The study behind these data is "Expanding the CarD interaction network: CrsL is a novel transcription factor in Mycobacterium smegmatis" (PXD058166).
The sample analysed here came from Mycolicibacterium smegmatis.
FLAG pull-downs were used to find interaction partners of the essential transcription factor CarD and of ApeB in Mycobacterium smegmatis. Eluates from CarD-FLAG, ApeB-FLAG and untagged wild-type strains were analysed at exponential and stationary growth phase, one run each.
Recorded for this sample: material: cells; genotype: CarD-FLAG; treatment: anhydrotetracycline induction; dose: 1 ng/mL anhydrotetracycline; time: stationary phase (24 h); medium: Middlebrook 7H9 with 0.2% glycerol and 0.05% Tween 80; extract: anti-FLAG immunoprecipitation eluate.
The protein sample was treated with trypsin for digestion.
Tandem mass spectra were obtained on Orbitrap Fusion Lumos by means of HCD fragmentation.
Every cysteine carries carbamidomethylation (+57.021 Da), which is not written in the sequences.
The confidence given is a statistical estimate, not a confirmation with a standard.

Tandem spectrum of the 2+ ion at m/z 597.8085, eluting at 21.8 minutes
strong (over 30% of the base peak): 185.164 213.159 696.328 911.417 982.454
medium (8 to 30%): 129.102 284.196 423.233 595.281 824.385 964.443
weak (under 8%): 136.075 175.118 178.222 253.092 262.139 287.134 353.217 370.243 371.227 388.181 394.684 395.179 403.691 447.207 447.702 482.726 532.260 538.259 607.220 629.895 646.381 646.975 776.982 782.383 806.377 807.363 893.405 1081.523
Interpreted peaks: 175.118 = y1 +R, 423.233 = y3 +FT, 538.259 = y4 +D, 595.281 = y5 +G, 696.328 = y6 +T, 824.385 = y7 +Q, 911.417 = y8 +S, 982.454 = y9 +A, 1081.523 = y10 +V, 213.159 = b2 +IV, 284.196 = b3 +A, 371.227 = b4 +S, 806.377 = y7-H2O, 807.363 = y7-NH3, 403.691 = y7-H2O²⁺, 893.405 = y8-H2O, 447.207 = y8-H2O²⁺, 447.702 = y8-NH3²⁺, 964.443 = y9-H2O, 482.726 = y9-H2O²⁺, 532.260 = y10-H2O²⁺, 353.217 = b4-H2O, 185.164 = a2, 287.134 = int. ASQ, 388.181 = int. ASQT
First choice: IVASQTGDFTR [very high, 99%]
Modifications: none | Molecular formula: C51H83N15O18 | Calculated mass: 1193.6041 Da | Intensity explained: 92% | Bond coverage: 9 of 10 | Residues whose order the peaks leave open: F9-T10